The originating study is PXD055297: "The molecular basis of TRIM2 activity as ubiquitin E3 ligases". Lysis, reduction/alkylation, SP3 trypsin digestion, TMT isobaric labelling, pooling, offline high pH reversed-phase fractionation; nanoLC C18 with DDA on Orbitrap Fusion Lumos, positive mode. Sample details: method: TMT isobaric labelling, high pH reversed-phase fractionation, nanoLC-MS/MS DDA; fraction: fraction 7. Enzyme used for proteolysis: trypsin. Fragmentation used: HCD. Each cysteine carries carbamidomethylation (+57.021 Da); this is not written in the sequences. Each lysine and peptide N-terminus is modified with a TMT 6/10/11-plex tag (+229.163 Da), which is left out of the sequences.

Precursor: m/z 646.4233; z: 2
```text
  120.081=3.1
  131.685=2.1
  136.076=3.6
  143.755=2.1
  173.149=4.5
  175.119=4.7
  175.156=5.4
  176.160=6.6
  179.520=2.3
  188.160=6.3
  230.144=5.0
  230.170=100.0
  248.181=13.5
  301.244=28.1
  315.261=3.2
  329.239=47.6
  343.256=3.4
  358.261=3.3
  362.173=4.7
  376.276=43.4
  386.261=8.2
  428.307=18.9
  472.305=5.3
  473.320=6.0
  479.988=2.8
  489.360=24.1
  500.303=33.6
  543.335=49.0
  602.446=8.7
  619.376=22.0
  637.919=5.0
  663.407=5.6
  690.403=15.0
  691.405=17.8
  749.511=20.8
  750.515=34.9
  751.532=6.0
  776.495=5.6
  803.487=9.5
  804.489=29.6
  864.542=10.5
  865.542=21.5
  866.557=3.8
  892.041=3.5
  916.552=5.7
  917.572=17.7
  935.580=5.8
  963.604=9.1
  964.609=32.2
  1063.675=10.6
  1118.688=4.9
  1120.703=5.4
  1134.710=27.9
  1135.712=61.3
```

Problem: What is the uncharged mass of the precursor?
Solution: 1290.832 Da; that is (m/z − 1.00728) times 2.

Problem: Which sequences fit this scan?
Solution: {"VVDFLLK": "99%"}

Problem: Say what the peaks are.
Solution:
120.081  Imm-F
230.170  cleaved tag
301.244  a1
329.239  b1
362.173  int VDF
376.276  y1
428.307  b2
489.360  y2
543.335  b3
602.446  y3
690.403  b4
749.511  y4
803.487  b5
864.542  y5
963.604  y6

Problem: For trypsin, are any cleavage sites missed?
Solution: Count: 0.

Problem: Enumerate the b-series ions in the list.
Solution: b1, b2, b3, b4 and b5.

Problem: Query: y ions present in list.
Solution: y1, y2, y3, y4, y5 and y6.